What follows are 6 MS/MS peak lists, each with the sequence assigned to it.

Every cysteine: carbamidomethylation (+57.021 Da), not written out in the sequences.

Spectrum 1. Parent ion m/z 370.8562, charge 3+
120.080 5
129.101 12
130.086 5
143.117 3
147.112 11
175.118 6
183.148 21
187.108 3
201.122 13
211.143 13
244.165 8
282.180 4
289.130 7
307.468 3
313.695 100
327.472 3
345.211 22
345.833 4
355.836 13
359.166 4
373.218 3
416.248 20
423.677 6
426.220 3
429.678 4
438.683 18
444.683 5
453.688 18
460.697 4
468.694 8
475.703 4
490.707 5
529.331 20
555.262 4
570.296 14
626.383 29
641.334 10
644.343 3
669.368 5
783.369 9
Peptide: VDIDIEHNR
Confidence: probable
Modifications: none | Molecular formula: C46H75N15O17 | Calculated mass: 1109.5465 Da
Interpreted peaks: y1 = 175.118, y3 = 426.220, y4 = 555.262, y6 = 783.369, a2 = 187.108

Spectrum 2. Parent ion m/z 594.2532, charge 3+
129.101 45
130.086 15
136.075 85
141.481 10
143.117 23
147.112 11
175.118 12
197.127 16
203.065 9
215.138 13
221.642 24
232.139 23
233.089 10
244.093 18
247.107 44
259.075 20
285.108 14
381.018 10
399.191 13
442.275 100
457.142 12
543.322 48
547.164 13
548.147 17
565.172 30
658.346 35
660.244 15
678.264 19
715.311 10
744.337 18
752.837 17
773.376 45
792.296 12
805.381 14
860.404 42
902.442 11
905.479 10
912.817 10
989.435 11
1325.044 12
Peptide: QM[Oxidation]ECLNESDDTPLGR
Confidence: secure
Modifications: oxidation on M2 | Molecular formula: C69H113N21O30S2 | Calculated mass: 1779.7404 Da
Interpreted peaks: y1 = 175.118, y2 = 232.139, y4 = 442.275, y4 2+ = 221.642, y5 = 543.322, y6 = 658.346, y7 = 773.376, y8 = 860.404, b4 = 565.172, b6 = 792.296, b2-NH3 = 259.075, b4-H2O = 547.164, b4-NH3 = 548.147, b5-H2O = 660.244, int SD = 203.065, int NE = 244.093

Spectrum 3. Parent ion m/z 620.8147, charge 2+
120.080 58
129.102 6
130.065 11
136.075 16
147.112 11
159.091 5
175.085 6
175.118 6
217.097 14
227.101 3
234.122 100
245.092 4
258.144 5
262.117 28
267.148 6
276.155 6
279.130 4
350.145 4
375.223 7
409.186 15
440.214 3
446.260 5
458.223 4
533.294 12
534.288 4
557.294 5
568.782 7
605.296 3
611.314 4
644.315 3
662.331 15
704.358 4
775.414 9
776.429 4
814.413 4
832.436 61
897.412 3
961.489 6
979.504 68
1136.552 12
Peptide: NFFGLESAVEK
Confidence: secure
Modifications: none | Molecular formula: C57H85N13O18 | Calculated mass: 1239.6136 Da
Interpreted peaks: y1 = 147.112, y2 = 276.155, y3 = 375.223, y4 = 446.260, y5 = 533.294, y5 2+ = 267.148, y6 = 662.331, y7 = 775.414, y8 = 832.436, y9 = 979.504, b2 = 262.117, b3 = 409.186, y1-H2O = 129.102, y2-H2O = 258.144, y6-H2O = 644.315, y9-H2O = 961.489, b2-NH3 = 245.092, a2 = 234.122, immonium F = 120.080

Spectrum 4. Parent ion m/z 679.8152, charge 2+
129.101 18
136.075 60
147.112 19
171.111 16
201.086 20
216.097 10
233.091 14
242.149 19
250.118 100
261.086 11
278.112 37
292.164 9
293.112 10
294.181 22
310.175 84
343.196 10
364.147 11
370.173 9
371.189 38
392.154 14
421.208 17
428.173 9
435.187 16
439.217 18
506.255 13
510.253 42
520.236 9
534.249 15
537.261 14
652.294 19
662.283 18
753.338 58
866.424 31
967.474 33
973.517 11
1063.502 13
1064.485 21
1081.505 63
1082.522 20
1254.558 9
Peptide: NYNTLTDQDFK
Confidence: secure
Modifications: none | Molecular formula: C59H87N15O22 | Calculated mass: 1357.6150 Da
Interpreted peaks: y1 = 147.112, y2 = 294.181, y4 = 537.261, y5 = 652.294, y6 = 753.338, y7 = 866.424, y8 = 967.474, y9 = 1081.505, b2 = 278.112, b3 = 392.154, y1-H2O = 129.101, y4-NH3 = 520.236, y9-H2O = 1063.502, y9-NH3 = 1064.485, b2-NH3 = 261.086, a2 = 250.118, int NT = 216.097, immonium Y = 136.075

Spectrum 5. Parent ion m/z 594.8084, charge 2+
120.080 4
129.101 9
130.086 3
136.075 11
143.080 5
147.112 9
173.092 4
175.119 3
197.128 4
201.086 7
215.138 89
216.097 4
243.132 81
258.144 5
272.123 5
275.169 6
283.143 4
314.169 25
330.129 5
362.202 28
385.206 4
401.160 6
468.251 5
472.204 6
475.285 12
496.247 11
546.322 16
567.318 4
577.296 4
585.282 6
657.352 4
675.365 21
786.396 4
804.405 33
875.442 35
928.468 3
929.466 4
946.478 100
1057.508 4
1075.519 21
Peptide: LEAAEEALSQK
Confidence: secure
Modifications: none | Molecular formula: C50H85N13O20 | Calculated mass: 1187.6034 Da
Interpreted peaks: y1 = 147.112, y2 = 275.169, y3 = 362.202, y4 = 475.285, y5 = 546.322, y6 = 675.365, y7 = 804.405, y8 = 875.442, y9 = 946.478, y10 = 1075.519, b2 = 243.132, b3 = 314.169, b4 = 385.206, y1-H2O = 129.101, y1-NH3 = 130.086, y2-NH3 = 258.144, y6-H2O = 657.352, y7-H2O = 786.396, y9-H2O = 928.468, y10-H2O = 1057.508, a2 = 215.138, int AA = 143.080, int EA-CO = 173.092, int EA = 201.086, int SQ = 216.097, int EAA = 272.123, int AEE = 330.129

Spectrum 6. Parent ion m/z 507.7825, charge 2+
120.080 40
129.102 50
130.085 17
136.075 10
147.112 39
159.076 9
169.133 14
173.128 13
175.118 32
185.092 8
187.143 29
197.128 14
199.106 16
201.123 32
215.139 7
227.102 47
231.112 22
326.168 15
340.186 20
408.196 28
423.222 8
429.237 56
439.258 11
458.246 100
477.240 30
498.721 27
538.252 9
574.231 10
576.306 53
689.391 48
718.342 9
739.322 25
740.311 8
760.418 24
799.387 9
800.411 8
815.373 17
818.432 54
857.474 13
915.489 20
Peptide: VPEIVSSQR
Confidence: secure
Modifications: none | Molecular formula: C43H75N13O15 | Calculated mass: 1013.5506 Da
Interpreted peaks: y1 = 175.118, y4 = 477.240, y5 = 576.306, y6 = 689.391, y7 = 818.432, y8 = 915.489, y8 2+ = 458.246, b2 = 197.128, b3 = 326.168, b4 = 439.258, a2 = 169.133, int PEI = 340.186

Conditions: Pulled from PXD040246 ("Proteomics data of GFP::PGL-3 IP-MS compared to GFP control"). The origin of the sample is Caenorhabditis elegans. Conditions of this sample: material: embryos; treatment: heat stress (26 °C); extract: GFP-Trap immunoprecipitation. Peptides were generated by digestion with trypsin. Instrument: Orbitrap Exploris 480; fragmentation: HCD.